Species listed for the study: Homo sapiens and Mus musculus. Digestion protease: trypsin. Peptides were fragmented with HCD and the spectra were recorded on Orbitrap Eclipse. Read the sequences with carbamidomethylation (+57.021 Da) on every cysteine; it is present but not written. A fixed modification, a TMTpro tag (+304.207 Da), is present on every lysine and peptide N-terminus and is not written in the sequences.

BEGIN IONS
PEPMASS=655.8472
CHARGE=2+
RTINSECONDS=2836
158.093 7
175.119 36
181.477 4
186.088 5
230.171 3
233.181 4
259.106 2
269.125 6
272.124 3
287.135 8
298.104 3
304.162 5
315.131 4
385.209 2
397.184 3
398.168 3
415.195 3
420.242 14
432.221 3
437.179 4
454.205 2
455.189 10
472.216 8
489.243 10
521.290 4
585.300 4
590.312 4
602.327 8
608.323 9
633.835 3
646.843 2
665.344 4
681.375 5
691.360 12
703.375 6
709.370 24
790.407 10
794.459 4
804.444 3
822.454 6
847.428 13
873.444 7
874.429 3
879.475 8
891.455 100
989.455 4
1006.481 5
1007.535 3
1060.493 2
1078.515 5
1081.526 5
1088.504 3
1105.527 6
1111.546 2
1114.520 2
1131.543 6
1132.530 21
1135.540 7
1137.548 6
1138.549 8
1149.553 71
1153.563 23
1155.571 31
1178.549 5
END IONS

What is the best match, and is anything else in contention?
DTSTIGQER (0.99)

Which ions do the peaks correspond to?
y1 = 175.119; y2 = 304.162; y3 = 432.221; y4 = 489.243; y5 = 602.327; y6 = 703.375; y7 = 790.407; y8 = 891.455; b1 = 420.242; b2 = 521.290; b3 = 608.323; b4 = 709.370; b5 = 822.454; b6 = 879.475; b7 = 1007.535; y1-NH3 = 158.093; y2-NH3 = 287.135; y3-NH3 = 415.195; y4-NH3 = 472.216; y5-NH3 = 585.300; y8-H2O = 873.444; y8-NH3 = 874.429; b3-H2O = 590.312; b4-H2O = 691.360; b5-H2O = 804.444; a4 = 681.375; a5 = 794.459; p-H2O²⁺ = 646.843; GQ internal = 186.088; GQE internal = 315.131

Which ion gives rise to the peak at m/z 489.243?
You are looking at y4 at m/z 489.243, which corresponds to the last 4 residues (GQER), charge 1+.